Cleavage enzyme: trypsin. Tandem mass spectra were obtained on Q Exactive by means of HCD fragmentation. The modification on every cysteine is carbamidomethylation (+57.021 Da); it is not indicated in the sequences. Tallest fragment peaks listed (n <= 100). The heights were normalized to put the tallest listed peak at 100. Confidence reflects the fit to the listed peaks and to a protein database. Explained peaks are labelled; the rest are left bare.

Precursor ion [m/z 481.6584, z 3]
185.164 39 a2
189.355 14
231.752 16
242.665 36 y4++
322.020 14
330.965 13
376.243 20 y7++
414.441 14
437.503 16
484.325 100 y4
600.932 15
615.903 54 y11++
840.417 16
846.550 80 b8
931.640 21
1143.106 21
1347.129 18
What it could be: {"IVIRPLPGLPVVR(me)": "very weak"}